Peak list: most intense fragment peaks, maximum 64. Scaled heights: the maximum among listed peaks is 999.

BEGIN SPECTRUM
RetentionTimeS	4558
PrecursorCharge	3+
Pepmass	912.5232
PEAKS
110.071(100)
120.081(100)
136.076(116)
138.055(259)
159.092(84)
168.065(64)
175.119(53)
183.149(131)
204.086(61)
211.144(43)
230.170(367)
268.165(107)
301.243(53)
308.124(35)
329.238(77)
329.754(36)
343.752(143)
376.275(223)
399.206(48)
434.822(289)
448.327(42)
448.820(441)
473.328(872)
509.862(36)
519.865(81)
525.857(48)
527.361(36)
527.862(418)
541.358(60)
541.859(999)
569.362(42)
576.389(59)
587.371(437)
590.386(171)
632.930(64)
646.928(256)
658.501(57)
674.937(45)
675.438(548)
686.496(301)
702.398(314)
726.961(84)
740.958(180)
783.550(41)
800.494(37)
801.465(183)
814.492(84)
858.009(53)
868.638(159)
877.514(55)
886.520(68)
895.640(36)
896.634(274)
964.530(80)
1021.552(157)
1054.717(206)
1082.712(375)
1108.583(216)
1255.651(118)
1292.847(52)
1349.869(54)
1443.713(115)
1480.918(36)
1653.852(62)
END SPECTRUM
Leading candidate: [+229.1629]-VK[+229.1629]PIWPIGMFSGYVDNPK[+229.1629]
Assignment confidence: 99%
Molecular formula: C122[13C]12H206N25[15N]3O30S; Calculated mass: 2734.5489 Da; Explained intensity: 82%; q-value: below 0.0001; Protein match: Acyl-coenzyme A synthetase ACSM2, mitochondrial (Acsm2, Q8K0L3); Location: 415-432; Neutral mass: 2734.548 Da
Peak labels: immonium F 120.081, immonium Y 136.076, immonium W 159.092, internal-PI-CO 183.149, internal-PI 211.144, intact tag 230.170, internal-PIG 268.165, a1 301.243, internal-SGY 308.124, b1 329.238, b2(2+) 343.752, y1 376.275, internal-PIGM 399.206, b4(2+) 448.820, y2 473.328, b5(2+) 541.859, y3-H2O 569.362, y3 587.371, b6(2+) 590.386, b7(2+) 646.928, a2 658.501, b8(2+) 675.438, b2 686.496, y4 702.398, b9(2+) 740.958, b3 783.550, y5 801.465, b10(2+) 814.492, b11(2+) 858.009, a4 868.638, b12-H2O(2+) 877.514, b12(2+) 886.520, b4 896.634, y6 964.530, y7 1021.552, a5 1054.717, b5 1082.712, y8 1108.583, y9 1255.651, b7 1292.847, b8 1349.869, y11 1443.713, b9 1480.918, y13 1653.852

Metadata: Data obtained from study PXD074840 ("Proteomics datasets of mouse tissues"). Species sampled: Mus musculus. Sample conditions: strain: C57BL/6N; sex: male and female mixed in TMT set. The digesting enzyme was trypsin. Instrument and fragmentation method: Orbitrap Exploris 240, HCD.